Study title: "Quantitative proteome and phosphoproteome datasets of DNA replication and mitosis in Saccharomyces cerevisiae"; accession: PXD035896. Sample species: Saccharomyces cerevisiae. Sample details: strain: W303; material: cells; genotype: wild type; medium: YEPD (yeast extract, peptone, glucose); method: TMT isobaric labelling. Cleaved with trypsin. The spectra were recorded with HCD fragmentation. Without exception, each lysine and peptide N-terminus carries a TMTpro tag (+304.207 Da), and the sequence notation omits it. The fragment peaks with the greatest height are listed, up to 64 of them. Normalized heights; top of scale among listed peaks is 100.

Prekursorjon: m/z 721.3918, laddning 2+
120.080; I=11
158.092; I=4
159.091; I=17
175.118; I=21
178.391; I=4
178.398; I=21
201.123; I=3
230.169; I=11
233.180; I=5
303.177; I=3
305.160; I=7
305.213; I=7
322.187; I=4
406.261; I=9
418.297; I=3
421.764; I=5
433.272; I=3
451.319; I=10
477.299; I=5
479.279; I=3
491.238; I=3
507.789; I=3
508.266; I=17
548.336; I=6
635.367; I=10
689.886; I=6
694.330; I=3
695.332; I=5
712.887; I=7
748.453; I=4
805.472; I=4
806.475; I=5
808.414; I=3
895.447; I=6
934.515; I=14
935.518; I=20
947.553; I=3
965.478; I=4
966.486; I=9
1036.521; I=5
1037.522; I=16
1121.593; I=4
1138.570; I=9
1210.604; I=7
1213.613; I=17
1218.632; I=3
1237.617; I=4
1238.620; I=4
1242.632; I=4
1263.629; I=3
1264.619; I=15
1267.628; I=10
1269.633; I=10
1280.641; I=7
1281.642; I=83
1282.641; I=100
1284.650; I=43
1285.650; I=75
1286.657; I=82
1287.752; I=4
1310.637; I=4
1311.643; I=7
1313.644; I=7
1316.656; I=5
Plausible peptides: {"TAASIGEWFR": "99%"}
Monoisotopic mass: 1440.7686 Da
Share of listed intensity explained: 19%
Bonds covered: 9 of 9
Source protein: ATP synthase subunit alpha, mitochondrial (ATP1, P07251)
Position in protein: 286-295
Precursor neutral mass: 1440.769 Da
Termini: one end was not made by the enzyme
Order taken from the database: none
Ions assigned:
175.118,y1
508.266,y3
159.091,imm(W)
934.515,b7
120.080,imm(F)
635.367,b4
406.261,b1
305.213,cleaved tag
305.160,y2-17
548.336,b3
1036.521,y9
477.299,b2
748.453,b5
965.478,y8
158.092,y1-17
322.187,y2
805.472,b6
491.238,y3-17
694.330,y5